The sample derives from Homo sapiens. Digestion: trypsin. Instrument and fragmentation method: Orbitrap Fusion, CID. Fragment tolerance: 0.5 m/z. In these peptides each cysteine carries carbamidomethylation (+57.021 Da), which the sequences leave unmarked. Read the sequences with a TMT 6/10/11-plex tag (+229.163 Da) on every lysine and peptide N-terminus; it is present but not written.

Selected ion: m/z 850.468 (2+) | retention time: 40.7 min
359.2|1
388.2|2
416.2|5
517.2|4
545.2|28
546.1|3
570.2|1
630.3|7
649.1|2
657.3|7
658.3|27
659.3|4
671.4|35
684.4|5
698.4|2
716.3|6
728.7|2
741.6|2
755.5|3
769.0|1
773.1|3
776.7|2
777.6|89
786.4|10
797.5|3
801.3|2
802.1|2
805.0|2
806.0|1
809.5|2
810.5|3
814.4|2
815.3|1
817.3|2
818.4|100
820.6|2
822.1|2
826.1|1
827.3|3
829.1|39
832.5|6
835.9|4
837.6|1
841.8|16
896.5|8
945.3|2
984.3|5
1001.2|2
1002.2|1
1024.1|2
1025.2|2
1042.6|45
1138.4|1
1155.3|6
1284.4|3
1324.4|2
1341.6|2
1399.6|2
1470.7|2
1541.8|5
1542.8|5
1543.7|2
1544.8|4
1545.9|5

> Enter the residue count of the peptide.
It has 11 residues.

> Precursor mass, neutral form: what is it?
Subtract 1.00728 from the m/z and multiply the result by 2: 1698.921 Da.

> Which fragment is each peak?
b10^2 at 777.6, y7 at 1042.6, b8^2 at 671.4, b3 at 545.2, b4 at 658.3, a4 at 630.3, y4 at 716.3, b2 at 416.2, b4 M+1 at 659.3, a3 at 517.2, b3 M+1 at 546.1, a2 at 388.2

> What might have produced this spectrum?
GEEIPTQKPDQ
Certainty: 99%
Next best: n/a

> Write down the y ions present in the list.
y4 and y7.

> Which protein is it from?
cGMP-inhibited 3',5'-cyclic phosphodiesterase 3A (PDE3A, Q14432), residues 1131 to 1141.